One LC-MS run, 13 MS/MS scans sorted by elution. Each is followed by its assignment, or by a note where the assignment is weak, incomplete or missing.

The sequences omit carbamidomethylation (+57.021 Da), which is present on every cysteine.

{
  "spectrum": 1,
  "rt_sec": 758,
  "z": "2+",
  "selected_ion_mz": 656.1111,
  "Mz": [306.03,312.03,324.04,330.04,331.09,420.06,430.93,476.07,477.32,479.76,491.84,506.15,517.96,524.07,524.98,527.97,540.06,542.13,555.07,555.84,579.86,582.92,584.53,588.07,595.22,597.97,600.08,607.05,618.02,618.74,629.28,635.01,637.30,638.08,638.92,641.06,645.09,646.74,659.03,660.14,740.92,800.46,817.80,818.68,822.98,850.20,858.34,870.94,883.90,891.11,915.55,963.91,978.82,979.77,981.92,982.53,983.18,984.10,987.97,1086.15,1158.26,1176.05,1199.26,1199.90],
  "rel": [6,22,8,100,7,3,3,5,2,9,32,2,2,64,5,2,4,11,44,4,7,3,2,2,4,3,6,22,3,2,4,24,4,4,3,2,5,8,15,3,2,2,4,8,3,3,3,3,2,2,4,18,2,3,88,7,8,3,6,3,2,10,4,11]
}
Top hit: none found
Neutral mass: 1310.208 Da

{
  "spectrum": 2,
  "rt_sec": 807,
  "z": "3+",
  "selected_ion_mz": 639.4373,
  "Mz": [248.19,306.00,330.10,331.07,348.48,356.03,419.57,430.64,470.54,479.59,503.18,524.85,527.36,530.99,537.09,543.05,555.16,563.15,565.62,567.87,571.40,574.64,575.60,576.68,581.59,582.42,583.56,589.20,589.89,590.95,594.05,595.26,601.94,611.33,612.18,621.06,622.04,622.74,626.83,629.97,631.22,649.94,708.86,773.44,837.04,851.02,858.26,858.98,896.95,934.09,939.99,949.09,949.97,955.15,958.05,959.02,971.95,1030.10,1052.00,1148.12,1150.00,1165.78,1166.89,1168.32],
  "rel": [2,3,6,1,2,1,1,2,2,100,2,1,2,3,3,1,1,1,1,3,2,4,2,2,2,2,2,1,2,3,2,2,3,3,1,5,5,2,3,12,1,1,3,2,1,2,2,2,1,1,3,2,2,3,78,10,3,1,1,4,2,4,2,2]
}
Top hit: none found
Neutral mass: 1915.290 Da

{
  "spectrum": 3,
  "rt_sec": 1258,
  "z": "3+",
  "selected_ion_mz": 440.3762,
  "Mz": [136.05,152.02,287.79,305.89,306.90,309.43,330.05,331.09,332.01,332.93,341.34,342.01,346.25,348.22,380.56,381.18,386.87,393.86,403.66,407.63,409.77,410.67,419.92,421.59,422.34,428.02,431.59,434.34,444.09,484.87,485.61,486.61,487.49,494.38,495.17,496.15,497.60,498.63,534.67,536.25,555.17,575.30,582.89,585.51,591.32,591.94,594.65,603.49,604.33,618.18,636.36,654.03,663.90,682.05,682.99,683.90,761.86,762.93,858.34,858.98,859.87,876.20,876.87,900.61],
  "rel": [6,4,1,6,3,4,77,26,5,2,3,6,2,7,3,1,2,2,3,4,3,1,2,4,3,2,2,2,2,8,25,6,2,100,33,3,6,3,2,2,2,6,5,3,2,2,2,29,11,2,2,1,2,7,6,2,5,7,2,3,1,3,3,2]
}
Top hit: unassigned
Neutral mass: 1318.107 Da

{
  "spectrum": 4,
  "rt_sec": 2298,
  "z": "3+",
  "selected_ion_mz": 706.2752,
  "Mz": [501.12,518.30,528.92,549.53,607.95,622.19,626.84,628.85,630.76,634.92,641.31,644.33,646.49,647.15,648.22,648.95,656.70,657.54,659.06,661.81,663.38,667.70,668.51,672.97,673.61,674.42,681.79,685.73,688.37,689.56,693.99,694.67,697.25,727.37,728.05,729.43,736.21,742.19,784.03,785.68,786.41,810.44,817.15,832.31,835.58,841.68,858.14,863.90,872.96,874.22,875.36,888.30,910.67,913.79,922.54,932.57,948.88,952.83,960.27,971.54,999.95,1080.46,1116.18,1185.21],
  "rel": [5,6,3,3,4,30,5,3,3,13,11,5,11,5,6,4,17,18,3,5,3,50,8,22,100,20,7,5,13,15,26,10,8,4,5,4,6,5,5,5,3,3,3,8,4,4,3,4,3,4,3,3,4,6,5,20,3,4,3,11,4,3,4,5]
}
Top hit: S[+79.9663]ATLSSTESTAS[+79.9663]GMQDEVR, 20% or SATLS[+79.9663]STESTAS[+79.9663]GMQDEVR, 15% or SATLSSTES[+79.9663]TAS[+79.9663]GMQDEVR, 10% or SAT[+79.9663]LSSTESTAS[+79.9663]GMQDEVR, 5% or another sequence or form, 50%
The doubt is over which residue is modified.
Neutral mass: 2115.804 Da
Identified fragments, assuming the first: 518.30 y4; 630.76 y11^2+; 646.49 y5 or y12-H3PO4^2+; 673.61 p-H3PO4^3+

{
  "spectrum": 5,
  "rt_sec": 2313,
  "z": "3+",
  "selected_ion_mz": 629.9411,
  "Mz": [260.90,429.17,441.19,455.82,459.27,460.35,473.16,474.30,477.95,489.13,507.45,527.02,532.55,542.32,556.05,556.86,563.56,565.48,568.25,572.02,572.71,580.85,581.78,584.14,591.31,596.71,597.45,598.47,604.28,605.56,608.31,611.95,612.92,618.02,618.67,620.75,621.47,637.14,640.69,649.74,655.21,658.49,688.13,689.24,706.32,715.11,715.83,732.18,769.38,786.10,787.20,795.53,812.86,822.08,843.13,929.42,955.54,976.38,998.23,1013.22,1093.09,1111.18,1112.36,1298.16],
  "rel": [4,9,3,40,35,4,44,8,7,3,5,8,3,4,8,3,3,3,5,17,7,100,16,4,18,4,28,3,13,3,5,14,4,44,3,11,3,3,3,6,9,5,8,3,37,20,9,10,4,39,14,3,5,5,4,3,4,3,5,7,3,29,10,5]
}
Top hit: NLATS[+79.9663]ADT[+79.9663]PPSTIPGTGK, 50% or NLAT[+79.9663]SADT[+79.9663]PPSTIPGTGK, 40%
The doubt is over which residue is modified.
Protein: Serine/threonine-protein kinase SMG1 (Smg1, Q8BKX6) | Protein positions: 3563-3580 | Organism: Mus musculus | Neutral mass: 1886.801 Da
Identified fragments, assuming the first: 429.17 y9^2+; 441.19 y5-H2O; 459.27 y5; 460.35 y5 isotope; 477.95 y10^2+; 568.25 y11^2+; 597.45 p-H3PO4^3+; 608.31 b11^2+; 655.21 b7-H3PO4; 706.32 b13-H2O^2+; 715.11 b14-H3PO4^2+ or b13^2+; 795.53 y15^2+

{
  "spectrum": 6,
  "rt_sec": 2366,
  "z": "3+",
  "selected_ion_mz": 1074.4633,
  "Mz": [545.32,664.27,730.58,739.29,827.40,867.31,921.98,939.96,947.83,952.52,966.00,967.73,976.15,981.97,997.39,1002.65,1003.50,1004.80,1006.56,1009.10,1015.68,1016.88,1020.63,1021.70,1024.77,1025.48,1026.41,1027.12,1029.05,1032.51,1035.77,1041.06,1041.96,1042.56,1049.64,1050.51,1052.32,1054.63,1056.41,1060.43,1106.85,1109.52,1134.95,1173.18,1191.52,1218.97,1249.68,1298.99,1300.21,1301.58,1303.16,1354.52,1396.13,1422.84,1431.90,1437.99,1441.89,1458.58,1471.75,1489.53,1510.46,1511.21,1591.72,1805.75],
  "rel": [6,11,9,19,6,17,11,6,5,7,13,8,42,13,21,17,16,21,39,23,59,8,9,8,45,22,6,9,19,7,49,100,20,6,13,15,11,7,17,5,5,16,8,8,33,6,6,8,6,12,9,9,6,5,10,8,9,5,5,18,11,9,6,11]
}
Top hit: no confident match
Neutral mass: 3220.368 Da

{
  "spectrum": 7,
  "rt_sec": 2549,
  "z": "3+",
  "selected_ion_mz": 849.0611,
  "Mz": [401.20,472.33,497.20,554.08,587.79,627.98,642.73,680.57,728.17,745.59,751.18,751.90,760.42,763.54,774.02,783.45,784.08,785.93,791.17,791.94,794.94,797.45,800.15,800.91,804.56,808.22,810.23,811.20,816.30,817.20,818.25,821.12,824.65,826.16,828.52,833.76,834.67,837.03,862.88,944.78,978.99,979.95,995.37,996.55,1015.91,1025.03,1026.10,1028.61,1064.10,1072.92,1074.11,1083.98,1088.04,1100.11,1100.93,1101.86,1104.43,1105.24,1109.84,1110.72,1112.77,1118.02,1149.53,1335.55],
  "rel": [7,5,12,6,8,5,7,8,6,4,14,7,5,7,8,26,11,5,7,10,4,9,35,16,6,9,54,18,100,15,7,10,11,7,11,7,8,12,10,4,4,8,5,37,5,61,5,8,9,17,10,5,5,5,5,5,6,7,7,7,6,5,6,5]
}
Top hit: [+42.0106]-AAAAAVGPGLGSGPGDSPEGPEADAPER, 80% or another sequence or form, 20%
Neutral mass: 2544.161 Da
Identified fragments: 401.20 y3; 472.33 y4; 497.20 b6; 834.67 y17^2+; 862.88 y18^2+; 979.95 b23^2+; 996.55 y21^2+; 1025.03 y22^2+; 1064.10 b25-H2O^2+; 1072.92 b25^2+; 1149.53 y11-H2O

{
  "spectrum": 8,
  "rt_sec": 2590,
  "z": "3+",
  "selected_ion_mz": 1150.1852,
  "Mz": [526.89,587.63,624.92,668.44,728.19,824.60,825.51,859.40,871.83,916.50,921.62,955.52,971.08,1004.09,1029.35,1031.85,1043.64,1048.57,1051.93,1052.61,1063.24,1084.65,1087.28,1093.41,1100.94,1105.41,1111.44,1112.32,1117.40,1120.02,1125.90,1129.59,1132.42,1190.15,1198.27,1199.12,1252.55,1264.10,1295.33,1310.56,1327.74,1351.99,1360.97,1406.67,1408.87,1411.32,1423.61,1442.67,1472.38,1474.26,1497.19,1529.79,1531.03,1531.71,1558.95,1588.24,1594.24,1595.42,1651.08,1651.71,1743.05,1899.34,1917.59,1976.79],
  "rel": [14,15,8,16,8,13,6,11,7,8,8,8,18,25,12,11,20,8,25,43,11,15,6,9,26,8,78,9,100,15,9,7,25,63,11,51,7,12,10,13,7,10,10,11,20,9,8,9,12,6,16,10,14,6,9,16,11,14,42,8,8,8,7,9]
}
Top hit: AQSTNQTQTDSLS[+79.9663]PS[+79.9663]PNPVSPVPLNNPTSGPR, 65% or AQSTNQTQTDS[+79.9663]LSPS[+79.9663]PNPVSPVPLNNPTSGPR, 15% or another sequence or form, 20%
The doubt is over which residue is modified.
Neutral mass: 3447.534 Da
Identified fragments, assuming the first: 526.89 y10^2+; 624.92 y12^2+; 668.44 y13^2+; 728.19 y7; 859.40 b8; 871.83 y17^2+; 1004.09 y19^2+; 1048.57 b19-H2O^2+; 1051.93 b20-H3PO4^2+; 1052.61 y10; 1087.28 y20^2+; 1100.94 b20^2+ or b21-H3PO4^2+; 1117.40 p-H3PO4^3+; 1190.15 b22-H2O^2+; 1199.12 b22^2+; 1295.33 b24-H2O^2+ or y24^2+; 1310.56 y25-H3PO4^2+; 1351.99 b25-H2O^2+; 1360.97 b25^2+ or y26-H3PO4^2+; 1442.67 b13; 1474.26 y27^2+; 1531.03 y28^2+; 1743.05 y17; 1917.59 b17

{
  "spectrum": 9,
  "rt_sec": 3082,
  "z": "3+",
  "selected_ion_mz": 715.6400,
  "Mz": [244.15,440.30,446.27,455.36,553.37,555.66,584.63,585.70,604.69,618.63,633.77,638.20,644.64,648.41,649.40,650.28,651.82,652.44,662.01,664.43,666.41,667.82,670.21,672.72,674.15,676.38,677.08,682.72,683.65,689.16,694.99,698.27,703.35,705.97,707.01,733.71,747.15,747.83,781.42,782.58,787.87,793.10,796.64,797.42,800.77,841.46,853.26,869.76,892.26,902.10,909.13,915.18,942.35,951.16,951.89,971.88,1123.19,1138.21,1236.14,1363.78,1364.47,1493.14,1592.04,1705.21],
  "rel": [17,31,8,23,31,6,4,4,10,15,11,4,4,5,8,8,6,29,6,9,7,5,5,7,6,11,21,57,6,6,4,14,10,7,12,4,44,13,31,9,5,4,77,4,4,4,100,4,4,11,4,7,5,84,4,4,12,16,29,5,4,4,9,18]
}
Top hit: S[+79.9663]EVNS[+79.9663]EDSDIQEVLPVPK, 60% or SEVNS[+79.9663]EDS[+79.9663]DIQEVLPVPK, 25% or S[+79.9663]EVNSEDS[+79.9663]DIQEVLPVPK, 15%
The doubt is over which residue is modified.
Protein: Testis-specific Y-encoded-like protein 2 (Tspyl2, Q7TQI8) | Protein positions: 648-665 | Organism: Mus musculus | Neutral mass: 2143.898 Da
Identified fragments, assuming the first: 244.15 y2; 440.30 y4; 455.36 y8^2+; 553.37 y5; 618.63 b10^2+; 633.77 b11-H3PO4^2+; 652.44 y6; 670.21 y12^2+; 677.08 b5; 682.72 b11^2+; 698.27 b12-H3PO4^2+; 747.15 b12^2+; 781.42 y7; 782.58 y7 isotope; 787.87 b13-H2O^2+; 796.64 b13^2+; 853.26 b14^2+; 902.10 b15^2+; 942.35 b16-H2O^2+; 951.16 b16^2+ or b17-H3PO4^2+; 1123.19 b9; 1138.21 b10-H3PO4; 1236.14 b10; 1364.47 b11

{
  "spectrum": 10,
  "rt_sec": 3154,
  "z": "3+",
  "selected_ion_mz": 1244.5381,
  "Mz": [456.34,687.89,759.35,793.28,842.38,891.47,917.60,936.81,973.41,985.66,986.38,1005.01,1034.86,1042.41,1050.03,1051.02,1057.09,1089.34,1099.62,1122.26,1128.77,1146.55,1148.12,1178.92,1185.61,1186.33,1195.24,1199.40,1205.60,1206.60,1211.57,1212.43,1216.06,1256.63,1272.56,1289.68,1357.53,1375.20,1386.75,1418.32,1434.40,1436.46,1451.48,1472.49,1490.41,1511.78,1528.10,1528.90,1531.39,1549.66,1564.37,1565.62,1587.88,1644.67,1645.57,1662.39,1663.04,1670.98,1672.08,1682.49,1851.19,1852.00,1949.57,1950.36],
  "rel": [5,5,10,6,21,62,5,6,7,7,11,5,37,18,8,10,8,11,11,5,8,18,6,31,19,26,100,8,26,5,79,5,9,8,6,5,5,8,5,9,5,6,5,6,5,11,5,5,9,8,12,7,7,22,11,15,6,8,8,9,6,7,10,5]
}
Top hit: unassigned
Neutral mass: 3730.592 Da

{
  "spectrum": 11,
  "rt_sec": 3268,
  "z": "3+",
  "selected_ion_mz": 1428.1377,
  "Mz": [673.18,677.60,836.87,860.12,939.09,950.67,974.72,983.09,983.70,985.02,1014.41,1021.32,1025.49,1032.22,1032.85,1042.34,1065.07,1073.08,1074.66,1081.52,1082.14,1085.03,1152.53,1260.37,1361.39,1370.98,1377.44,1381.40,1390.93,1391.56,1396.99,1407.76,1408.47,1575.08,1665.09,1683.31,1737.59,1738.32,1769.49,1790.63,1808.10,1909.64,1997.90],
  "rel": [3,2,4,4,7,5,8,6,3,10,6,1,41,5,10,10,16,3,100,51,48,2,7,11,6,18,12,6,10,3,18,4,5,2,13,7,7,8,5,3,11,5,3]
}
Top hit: unassigned
Neutral mass: 4281.391 Da

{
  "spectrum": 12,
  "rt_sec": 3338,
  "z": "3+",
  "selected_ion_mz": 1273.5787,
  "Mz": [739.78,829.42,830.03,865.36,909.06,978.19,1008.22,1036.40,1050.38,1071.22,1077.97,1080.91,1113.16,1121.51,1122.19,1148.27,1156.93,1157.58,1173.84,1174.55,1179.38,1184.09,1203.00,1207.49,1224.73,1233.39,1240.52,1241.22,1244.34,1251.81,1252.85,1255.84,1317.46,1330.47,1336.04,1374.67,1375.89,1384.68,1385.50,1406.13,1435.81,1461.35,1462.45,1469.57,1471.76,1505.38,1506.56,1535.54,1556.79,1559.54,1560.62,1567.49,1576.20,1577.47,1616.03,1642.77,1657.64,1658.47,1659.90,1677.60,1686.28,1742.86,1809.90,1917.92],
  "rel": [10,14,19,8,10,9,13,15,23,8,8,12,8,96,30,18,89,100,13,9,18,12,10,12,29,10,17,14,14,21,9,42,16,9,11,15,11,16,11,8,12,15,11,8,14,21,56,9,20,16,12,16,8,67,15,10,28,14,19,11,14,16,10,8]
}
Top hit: no reliable match
Neutral mass: 3817.714 Da

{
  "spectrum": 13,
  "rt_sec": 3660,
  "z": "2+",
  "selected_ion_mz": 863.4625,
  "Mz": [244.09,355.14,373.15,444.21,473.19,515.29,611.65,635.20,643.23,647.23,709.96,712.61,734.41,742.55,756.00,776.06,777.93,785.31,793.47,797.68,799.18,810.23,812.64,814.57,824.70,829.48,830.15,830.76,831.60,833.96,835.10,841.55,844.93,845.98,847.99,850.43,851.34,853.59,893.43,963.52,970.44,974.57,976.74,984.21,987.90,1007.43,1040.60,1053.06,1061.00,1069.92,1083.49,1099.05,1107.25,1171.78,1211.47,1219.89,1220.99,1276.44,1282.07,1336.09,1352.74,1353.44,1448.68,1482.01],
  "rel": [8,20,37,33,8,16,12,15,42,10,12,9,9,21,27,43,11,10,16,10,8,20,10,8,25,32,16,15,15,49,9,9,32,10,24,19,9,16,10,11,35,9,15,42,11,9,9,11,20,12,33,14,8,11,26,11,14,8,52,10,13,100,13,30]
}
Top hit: AEHAGGPPLPGARAAPTR, 45% or another sequence or form, 55%
Neutral mass: 1724.910 Da
Identified fragments: 355.14 y3-H2O; 373.15 y3; 444.21 y4; 515.29 y5; 742.55 y7; 799.18 y8; 984.21 b11; 1211.47 b13; 1353.44 b15

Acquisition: Source organism: Mus musculus. Experimental condition: run type: fraction series; material: testis; extract: phosphopeptides, SCX-IMAC enrichment; fraction: 2. The digestion used trypsin. Instrument used: LTQ Orbitrap. Fragmentation used: CID. Fragment masses are of low resolution, good to about 0.5 m/z.